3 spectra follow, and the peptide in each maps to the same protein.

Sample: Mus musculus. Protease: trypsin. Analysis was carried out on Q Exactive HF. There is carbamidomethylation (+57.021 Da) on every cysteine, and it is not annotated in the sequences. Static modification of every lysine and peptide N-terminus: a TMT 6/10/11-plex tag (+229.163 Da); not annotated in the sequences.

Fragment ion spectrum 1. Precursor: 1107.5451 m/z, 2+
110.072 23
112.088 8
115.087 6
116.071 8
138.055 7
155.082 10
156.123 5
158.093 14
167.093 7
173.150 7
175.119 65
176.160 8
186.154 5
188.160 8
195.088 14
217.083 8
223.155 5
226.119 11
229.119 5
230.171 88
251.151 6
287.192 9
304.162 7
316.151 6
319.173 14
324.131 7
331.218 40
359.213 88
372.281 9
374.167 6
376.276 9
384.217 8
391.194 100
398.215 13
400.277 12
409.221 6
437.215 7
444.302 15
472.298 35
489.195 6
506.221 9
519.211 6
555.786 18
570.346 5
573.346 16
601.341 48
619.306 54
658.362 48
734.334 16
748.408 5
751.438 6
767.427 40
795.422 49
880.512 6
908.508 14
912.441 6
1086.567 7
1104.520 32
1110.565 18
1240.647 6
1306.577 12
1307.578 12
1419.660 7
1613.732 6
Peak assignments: 110.07 (imm(H)), 112.09 (imm(R-NH3)), 158.09 (y1-NH3), 167.09 (internal GH-CO), 175.12 (y1), 195.09 (internal GH), 217.08 (internal SE), 223.16 (internal HI-CO), 229.12 (internal DL), 230.17 (whole tag), 251.15 (internal HI), 304.16 (y2), 316.15 (internal ISD), 324.13 (internal EGH), 331.22 (a1), 359.21 (b1), 374.17 (y3-NH3), 391.19 (y3), 437.22 (internal LEGH), 444.30 (a2), 472.30 (b2), 489.20 (y4-NH3), 506.22 (y4), 555.79 (b8(2+)), 573.35 (a3), 601.34 (b3), 619.31 (y5), 658.36 (b4), 734.33 (y6), 767.43 (a5), 795.42 (b5), 880.51 (a6), 908.51 (b6), 912.44 (b14(2+)), 1104.52 (y9), 1110.57 (b8), 1306.58 (y11), 1307.58 (y11 13C), 1419.66 (y12), 1613.73 (y14)
Top candidate: ELEGHISDLQEDLDSER (0.99)

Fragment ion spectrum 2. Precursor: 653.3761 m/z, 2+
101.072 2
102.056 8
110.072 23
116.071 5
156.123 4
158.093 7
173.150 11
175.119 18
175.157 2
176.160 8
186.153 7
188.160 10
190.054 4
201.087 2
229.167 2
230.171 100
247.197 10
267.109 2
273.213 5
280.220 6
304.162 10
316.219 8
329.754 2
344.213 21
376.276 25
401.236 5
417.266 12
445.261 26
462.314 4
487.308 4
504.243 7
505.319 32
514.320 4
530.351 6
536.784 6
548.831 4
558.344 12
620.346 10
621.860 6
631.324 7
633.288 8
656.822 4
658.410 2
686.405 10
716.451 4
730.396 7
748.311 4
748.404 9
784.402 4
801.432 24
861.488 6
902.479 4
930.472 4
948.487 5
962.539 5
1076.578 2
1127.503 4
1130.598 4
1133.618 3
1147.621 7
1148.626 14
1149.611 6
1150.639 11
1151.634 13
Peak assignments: 101.07 (imm(Q)), 102.06 (imm(E)), 230.17 (whole tag), 316.22 (a1), 344.21 (b1), 376.28 (y1), 417.27 (a2), 445.26 (b2), 487.31 (y2-H2O), 505.32 (y2), 530.35 (a3), 558.34 (b3), 620.35 (y3), 658.41 (a4), 686.41 (b4), 730.40 (y4-H2O), 748.40 (y4), 784.40 (b5-NH3), 801.43 (b5), 861.49 (y5), 902.48 (a6), 930.47 (b6), 962.54 (y6)
Top candidate: NTLQDEK (0.99)

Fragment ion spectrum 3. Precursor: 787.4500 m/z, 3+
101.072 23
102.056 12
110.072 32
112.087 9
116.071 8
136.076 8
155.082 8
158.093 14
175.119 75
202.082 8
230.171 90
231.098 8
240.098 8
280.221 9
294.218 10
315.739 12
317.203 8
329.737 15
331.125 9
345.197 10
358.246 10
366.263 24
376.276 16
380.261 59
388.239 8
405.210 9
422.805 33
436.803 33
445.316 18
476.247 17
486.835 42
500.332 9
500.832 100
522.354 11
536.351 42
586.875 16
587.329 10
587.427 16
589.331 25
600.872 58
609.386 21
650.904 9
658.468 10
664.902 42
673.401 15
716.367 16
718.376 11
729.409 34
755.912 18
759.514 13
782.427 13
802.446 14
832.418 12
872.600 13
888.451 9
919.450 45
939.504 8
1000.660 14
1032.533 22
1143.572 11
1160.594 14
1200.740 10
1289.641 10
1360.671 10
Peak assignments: 101.07 (imm(Q)), 102.06 (imm(E)), 112.09 (imm(R-NH3)), 158.09 (y1-NH3), 175.12 (y1), 202.08 (internal SN), 230.17 (whole tag), 231.10 (internal TE), 294.22 (b1(2+)), 329.74 (b2(2+)), 331.13 (internal SNE), 380.26 (b3(2+)), 405.21 (y3), 436.80 (b4(2+)), 476.25 (y4), 500.83 (b5(2+)), 536.35 (b6(2+)), 587.43 (b1), 589.33 (y5), 600.87 (b7(2+)), 658.47 (b2), 664.90 (b8(2+)), 718.38 (y6), 759.51 (b3), 832.42 (y7), 872.60 (b4), 919.45 (y8), 1000.66 (b5), 1032.53 (y9), 1143.57 (y10-NH3), 1160.59 (y10), 1200.74 (b7), 1289.64 (y11), 1360.67 (y12)
Top candidate: KATLQAEQLSNELATER (0.99)

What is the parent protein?
Myosin-11 (Myh11, O08638).